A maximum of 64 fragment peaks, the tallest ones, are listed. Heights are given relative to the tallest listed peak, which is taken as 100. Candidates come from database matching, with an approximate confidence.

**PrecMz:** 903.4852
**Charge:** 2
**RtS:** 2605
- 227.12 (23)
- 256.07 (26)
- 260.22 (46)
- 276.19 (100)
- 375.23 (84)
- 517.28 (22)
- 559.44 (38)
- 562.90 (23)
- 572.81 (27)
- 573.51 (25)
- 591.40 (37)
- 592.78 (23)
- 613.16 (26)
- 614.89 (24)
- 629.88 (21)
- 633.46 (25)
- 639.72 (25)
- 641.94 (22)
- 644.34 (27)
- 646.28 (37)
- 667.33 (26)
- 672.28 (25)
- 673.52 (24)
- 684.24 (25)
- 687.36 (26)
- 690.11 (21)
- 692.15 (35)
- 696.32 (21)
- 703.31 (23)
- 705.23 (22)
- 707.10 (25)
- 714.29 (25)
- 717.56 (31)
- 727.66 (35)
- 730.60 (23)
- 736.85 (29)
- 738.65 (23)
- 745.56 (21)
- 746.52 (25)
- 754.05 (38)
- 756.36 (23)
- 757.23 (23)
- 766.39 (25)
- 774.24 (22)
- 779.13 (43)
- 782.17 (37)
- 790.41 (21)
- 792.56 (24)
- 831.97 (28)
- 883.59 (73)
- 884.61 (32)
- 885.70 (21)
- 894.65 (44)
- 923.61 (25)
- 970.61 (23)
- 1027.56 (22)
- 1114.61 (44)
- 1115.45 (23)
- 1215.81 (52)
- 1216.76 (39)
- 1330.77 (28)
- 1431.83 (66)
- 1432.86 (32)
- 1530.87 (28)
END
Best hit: FKVTN[+0.9840]TSGSPINLADLK [98%]
Modified residues: deamidation on N5; Mass error: -0.7 ppm; Matched intensity: 43%; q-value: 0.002; From protein: Cellulosome anchoring protein cohesin region (Ccel_0728, B8I7V0); Taxon: Ruminiclostridium cellulolyticum; Observed mass: 1804.956 Da
Explained peaks: 260.22 [y2+], 276.19 [b2+], 375.23 [y3+ or b3+], 559.44 [y5+], 573.51 [b5-H2O+], 591.40 [b5+], 883.59 [y8+], 884.61 [y8+ isotope], 894.65 [p-H2O++], 923.61 [b9+], 970.61 [y9+], 1027.56 [y10+], 1114.61 [y11+], 1115.45 [y11+ isotope], 1215.81 [y12+], 1216.76 [y12+ isotope], 1330.77 [y13+], 1431.83 [y14+], 1432.86 [y14+ isotope], 1530.87 [y15+]

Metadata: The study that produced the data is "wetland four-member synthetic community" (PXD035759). The proteins had been digested by trypsin. Instrument: LTQ Orbitrap Elite; fragmentation: HCD. Low-resolution MS/MS; allow 0.5 m/z on fragment masses.